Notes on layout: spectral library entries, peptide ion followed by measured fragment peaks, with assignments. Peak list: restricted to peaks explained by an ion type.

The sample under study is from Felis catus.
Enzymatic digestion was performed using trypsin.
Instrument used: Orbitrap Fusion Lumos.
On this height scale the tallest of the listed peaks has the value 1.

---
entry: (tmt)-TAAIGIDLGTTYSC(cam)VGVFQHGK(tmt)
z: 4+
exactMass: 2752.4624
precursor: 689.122
productMz: [110.071, 120.080, 136.076, 201.123, 229.118, 230.170, 285.681, 286.140, 376.276, 402.255, 423.246, 433.297, 473.292, 501.290, 550.825, 570.356, 586.376, 630.840, 643.397, 674.356, 681.387, 698.414, 755.887, 756.483, 845.482, 871.508, 876.444, 885.444, 1001.573, 1041.616, 1100.641, 1347.704]
i: [0.09, 0.10, 0.10, 0.08, 0.07, 0.19, 0.13, 0.16, 0.26, 0.08, 0.08, 0.60, 0.55, 0.18, 0.08, 0.42, 0.51, 0.19, 0.86, 0.31, 0.11, 0.15, 0.28, 0.19, 0.44, 1.00, 0.10, 0.12, 0.36, 0.09, 0.09, 0.08]
ann: ["immonium H", "immonium F", "immonium Y", "internal ID-CO", "internal ID", "whole tag", "y3++", "internal GID", "y1", "b2", "y5++", "y2", "b3", "y7++", "y8++", "y3", "b4", "y9++", "b5", "y10++", "y4-NH3", "y4", "y11++", "b6", "y5", "b7", "y14-H2O++", "y14++", "y7", "b9", "y8", "y10"]
Posterior probability: 99%

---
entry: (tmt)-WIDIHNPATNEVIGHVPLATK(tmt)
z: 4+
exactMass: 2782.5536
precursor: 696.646
productMz: [110.071, 183.149, 211.144, 230.170, 251.150, 365.193, 376.276, 379.753, 416.250, 447.756, 477.324, 504.777, 513.230, 529.335, 548.361, 588.822, 630.342, 644.361, 661.444, 687.362, 751.883, 752.377, 757.445, 758.498, 760.889, 810.423, 857.564, 866.963, 894.503, 895.480, 1008.545]
i: [0.53, 0.07, 0.05, 0.16, 0.04, 0.04, 0.11, 0.04, 0.07, 0.13, 0.19, 0.24, 0.07, 0.05, 0.26, 0.08, 0.05, 0.62, 0.09, 0.04, 0.06, 0.07, 0.38, 1.00, 0.52, 0.17, 0.07, 0.05, 0.09, 0.10, 0.19]
ann: ["immonium H", "internal PL-CO", "internal PL", "whole tag", "internal IH", "internal IHN", "y1", "y5++", "b1", "b5++", "y2", "b6++", "internal PATNE", "b2", "y3", "b8++", "b9-H2O++", "b3", "y4", "b10-H2O++", "b11-H2O++", "b11-NH3++", "b4", "y5", "b11++", "b12++", "y6", "b13++", "b5", "b14++", "b6"]
Posterior probability: 99%

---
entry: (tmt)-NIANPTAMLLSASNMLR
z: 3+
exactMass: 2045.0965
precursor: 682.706
productMz: [104.053, 175.118, 230.170, 344.213, 457.297, 528.334, 533.286, 620.318, 642.376, 691.354, 778.387, 822.465, 840.476, 891.470, 893.497, 911.513, 1004.553, 1042.553, 1135.593, 1155.635, 1206.629]
i: [0.09, 0.12, 0.07, 0.08, 0.19, 0.32, 0.09, 0.23, 1.00, 0.27, 0.87, 0.08, 0.09, 0.70, 0.06, 0.45, 0.27, 0.25, 0.16, 0.06, 0.13]
ann: ["immonium M", "y1", "whole tag", "b1", "b2", "b3", "y4", "y5", "b4", "y6", "y7", "b6-H2O", "b6", "y8", "b7-H2O", "b7", "y9", "b8", "y10", "b9", "y11"]
Posterior probability: 99%

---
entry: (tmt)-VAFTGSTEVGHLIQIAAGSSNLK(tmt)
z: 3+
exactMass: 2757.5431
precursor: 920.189
productMz: [110.071, 230.170, 301.244, 308.171, 329.239, 376.276, 400.275, 489.360, 547.344, 603.401, 648.388, 658.346, 714.888, 771.430, 774.436, 777.469, 834.488, 835.462, 893.494, 905.526, 976.562, 1022.535, 1089.644, 1121.601, 1178.625, 1200.678, 1217.707, 1330.789]
i: [0.69, 0.33, 0.09, 0.10, 0.17, 0.26, 0.08, 0.13, 0.10, 0.09, 0.09, 1.00, 0.69, 0.27, 0.08, 0.09, 0.40, 0.27, 0.09, 0.42, 0.58, 0.42, 0.27, 0.41, 0.96, 0.09, 0.23, 0.21]
ann: ["immonium H", "whole tag", "a1", "internal GHL", "b1", "y1", "b2", "y2", "b3", "y3", "b4", "b11++", "b12++", "b13++", "b6-H2O", "y5", "y6", "b14++", "b7", "y7", "y8", "b8", "y9", "b9", "b10", "y10-NH3", "y10", "y11"]
Posterior probability: 99%

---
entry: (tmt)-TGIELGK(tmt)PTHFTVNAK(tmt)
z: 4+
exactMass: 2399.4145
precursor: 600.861
productMz: [110.071, 120.081, 230.170, 376.276, 388.240, 447.313, 498.303, 544.332, 547.325, 561.357, 579.370, 581.007, 630.368, 660.425, 669.412, 678.420, 746.949, 761.473]
i: [0.86, 0.49, 0.72, 0.93, 0.19, 0.36, 0.54, 0.19, 0.24, 0.82, 1.00, 0.65, 0.30, 0.55, 0.37, 0.75, 0.32, 0.43]
ann: ["immonium H", "immonium F", "whole tag", "y1", "b2", "y2", "b10+++", "y3-NH3", "b11+++", "y3", "b7++", "b12+++", "b4", "y4", "b9-H2O++", "b9++", "b10++", "y5"]
Posterior probability: 99%